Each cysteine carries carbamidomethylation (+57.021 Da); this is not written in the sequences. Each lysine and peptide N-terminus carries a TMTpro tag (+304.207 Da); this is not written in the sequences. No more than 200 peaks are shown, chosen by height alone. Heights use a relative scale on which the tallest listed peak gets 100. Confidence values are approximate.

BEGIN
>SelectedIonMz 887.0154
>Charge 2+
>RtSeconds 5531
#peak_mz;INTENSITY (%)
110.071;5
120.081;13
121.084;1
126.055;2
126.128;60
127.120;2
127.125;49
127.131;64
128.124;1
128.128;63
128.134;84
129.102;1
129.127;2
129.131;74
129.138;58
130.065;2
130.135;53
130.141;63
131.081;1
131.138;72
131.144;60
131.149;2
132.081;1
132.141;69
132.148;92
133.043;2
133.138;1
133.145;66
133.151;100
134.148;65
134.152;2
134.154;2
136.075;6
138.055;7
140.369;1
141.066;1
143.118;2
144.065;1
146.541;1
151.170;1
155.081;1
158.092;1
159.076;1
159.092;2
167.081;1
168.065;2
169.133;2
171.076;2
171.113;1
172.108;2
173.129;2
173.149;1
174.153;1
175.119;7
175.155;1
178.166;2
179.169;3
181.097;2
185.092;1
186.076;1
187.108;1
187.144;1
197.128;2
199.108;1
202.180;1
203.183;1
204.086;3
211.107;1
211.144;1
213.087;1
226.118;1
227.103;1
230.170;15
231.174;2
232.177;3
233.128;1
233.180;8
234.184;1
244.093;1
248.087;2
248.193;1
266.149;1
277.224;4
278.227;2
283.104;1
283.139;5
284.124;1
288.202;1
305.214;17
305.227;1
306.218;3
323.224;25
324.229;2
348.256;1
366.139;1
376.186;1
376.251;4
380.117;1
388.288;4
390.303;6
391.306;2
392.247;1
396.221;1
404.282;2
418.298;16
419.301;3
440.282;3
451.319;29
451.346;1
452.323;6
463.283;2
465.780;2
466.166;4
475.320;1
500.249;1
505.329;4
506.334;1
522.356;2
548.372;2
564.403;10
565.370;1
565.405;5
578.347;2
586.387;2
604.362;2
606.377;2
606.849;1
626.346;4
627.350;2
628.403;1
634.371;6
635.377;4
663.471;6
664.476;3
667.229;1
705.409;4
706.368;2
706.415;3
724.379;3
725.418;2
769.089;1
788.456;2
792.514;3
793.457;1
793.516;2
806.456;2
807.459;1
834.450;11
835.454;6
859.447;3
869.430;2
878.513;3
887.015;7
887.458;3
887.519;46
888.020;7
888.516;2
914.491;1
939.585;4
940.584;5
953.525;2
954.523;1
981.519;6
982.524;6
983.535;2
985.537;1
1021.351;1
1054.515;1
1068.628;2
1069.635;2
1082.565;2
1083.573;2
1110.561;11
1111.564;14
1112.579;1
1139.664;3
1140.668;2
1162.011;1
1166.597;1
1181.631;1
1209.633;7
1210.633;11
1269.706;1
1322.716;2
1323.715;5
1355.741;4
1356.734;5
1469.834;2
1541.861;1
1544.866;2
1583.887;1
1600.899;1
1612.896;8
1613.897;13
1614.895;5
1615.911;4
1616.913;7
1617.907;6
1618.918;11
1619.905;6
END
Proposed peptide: LSEAEFEVLK
Est. probability: 99%
Mods: only the fixed ones; Formula: C69[13C]14H135N13[15N]4O24; Bonds covered: 9 of 9; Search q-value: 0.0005; From protein: von Willebrand factor (VWF, P04275); Order taken from the database: none
Assignments: 451.319 y1 +K | 564.403 y2 +L | 663.471 y3 +V | 792.514 y4 +E | 939.585 y5 +F | 1068.628 y6 +E | 1139.664 y7 +A | 1355.741 y9 +SE | 418.298 b1 +L | 505.329 b2 +S | 634.371 b3 +E | 705.409 b4 +A | 834.450 b5 +E | 981.519 b6 +F | 1110.561 b7 +E | 1209.633 b8 +V | 1322.716 b9 +L | 626.346 y8-NH3^2 | 390.303 a1 | 606.377 a3 | 806.456 a5 | 953.525 a6 | 1082.565 a7 | 1181.631 a8 | 887.015 p^2 | 376.186 internal-FEV | 120.081 immonium F | 305.214 whole tag | 126.128 reporter | 127.120 reporter | 127.125 reporter | 127.131 reporter | 128.124 reporter | 128.128 reporter | 128.134 reporter | 129.127 reporter | 129.131 reporter | 129.138 reporter | 130.135 reporter | 130.141 reporter | 131.138 reporter | 131.144 reporter | 131.149 reporter | 132.141 reporter | 132.148 reporter | 133.138 reporter | 133.145 reporter | 133.151 reporter | 134.148 reporter | 134.152 reporter | 134.154 reporter | 121.084 immonium F 13C | 306.218 whole tag 13C | 391.306 a1 13C | 419.301 b1 13C | 452.323 y1 13C | 506.334 b2 13C | 565.405 y2 13C | 635.377 b3 13C | 664.476 y3 13C | 706.415 b4 13C | 793.516 y4 13C | 807.459 a5 13C | 835.454 b5 13C | 954.523 a6 13C | 982.524 b6 13C | 983.535 b6 13C2 | 1083.573 a7 13C | 1111.564 b7 13C | 1140.668 y7 13C | 1356.734 y9 13C

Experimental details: Derived from Homo sapiens. Enzyme: trypsin. These are HCD spectra acquired on Orbitrap Exploris 480.